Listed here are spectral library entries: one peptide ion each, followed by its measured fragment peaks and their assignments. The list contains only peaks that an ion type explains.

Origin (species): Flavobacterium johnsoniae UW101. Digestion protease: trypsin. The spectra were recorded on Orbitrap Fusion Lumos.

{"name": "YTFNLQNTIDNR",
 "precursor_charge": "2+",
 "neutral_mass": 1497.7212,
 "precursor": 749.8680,
 "data": [[860.4225, 100.0, "y7"], [289.1620, 96.2, "y2"], [732.3639, 74.0, "y6"], [973.5068, 65.4, "y8"], [1087.5481, 56.2, "y9"], [136.0754, 56.0, "imm. Y"], [843.3985, 42.2, "y7-NH3"], [1234.6163, 42.2, "y10"], [237.1231, 39.2, "a2"], [200.1392, 35.7, "internal-NL-CO"], [262.1187, 35.4, "internal-FN"], [404.1884, 34.0, "y3"], [618.3204, 32.5, "y5"], [187.1439, 30.7, "internal-TI-CO"], [228.1341, 28.6, "internal-NL"], [265.1182, 26.4, "b2"], [247.1077, 25.0, "b2-H2O"], [517.2728, 20.6, "y4"], [842.4105, 20.5, "y7-H2O"], [175.1186, 18.4, "y1"], [715.3350, 14.1, "y6-NH3"], [394.1764, 12.7, "b3-H2O"], [375.2020, 12.3, "internal-FNL"], [221.1284, 10.5, "internal-TF-CO"], [272.1358, 10.1, "y2-NH3"], [363.1661, 9.8, "internal-TFN"], [1070.5254, 9.6, "y9-NH3"], [1217.5837, 9.3, "y10-NH3"], [639.3134, 9.1, "b5"], [249.1235, 9.1, "internal-TF"], [509.2037, 8.4, "b4-NH3"], [234.1235, 7.8, "internal-FN-CO"], [387.1622, 7.8, "y3-NH3"], [622.2844, 7.7, "b5-NH3"], [215.1389, 7.4, "internal-TI"], [356.1931, 6.4, "internal-NLQ"]]}
Conf.: 99%